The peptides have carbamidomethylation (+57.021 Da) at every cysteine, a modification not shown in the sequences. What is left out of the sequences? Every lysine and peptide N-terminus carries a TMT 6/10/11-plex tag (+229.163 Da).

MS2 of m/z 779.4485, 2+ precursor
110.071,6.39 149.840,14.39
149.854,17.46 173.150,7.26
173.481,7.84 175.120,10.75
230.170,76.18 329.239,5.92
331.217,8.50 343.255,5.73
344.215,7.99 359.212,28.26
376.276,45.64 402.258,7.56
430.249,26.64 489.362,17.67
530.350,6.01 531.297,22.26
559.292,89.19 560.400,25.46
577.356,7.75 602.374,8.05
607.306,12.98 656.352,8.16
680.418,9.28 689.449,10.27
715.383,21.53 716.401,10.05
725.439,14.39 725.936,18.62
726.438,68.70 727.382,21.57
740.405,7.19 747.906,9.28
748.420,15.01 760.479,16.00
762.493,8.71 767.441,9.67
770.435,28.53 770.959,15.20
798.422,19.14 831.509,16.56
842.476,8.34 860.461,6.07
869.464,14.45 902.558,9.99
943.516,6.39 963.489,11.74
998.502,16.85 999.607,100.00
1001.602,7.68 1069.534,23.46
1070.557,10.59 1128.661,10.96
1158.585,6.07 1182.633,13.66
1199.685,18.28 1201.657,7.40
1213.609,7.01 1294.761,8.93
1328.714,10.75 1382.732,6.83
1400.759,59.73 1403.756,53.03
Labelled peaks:
ion	m/z
y1 +K	376.276
y2 +L	489.362
y3 +A	560.400
y4 +E	689.449
y5 +A	760.479
y6 +A	831.509
y7 +A	902.558
y8 +P	999.607
y9 +E	1128.661
y10 +A	1199.685
b1 +E	359.212
b2 +A	430.249
b3 +E	559.292
b4 +P	656.352
b5 +A	727.382
b6 +A	798.422
b7 +A	869.464
b8 +E	998.502
b9 +A	1069.534
b10 +L	1182.633
a1	331.217
a2	402.258
a3	531.297
precursor-H2O 2+	770.435
cleaved tag	230.170
Ranked matches:
#1 EAEPAAAEALK (99%)
Modifications: only the fixed ones | Formula: C63[13C]8H118N14[15N]2O22 | Monoisotopic mass: 1556.8816 Da | Error: +0.6 ppm | Explained intensity: 56% | Cleavages seen: 10 of 10 | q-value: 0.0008 | Neutral mass: 1556.882 Da | Order not shown by the fragments: none

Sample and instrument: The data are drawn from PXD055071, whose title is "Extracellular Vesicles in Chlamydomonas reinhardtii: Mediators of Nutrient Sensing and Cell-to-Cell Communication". The analysed material came from Chlamydomonas reinhardtii. Protein digestion was performed with trypsin. Fragmentation: HCD; instrument: Orbitrap Fusion.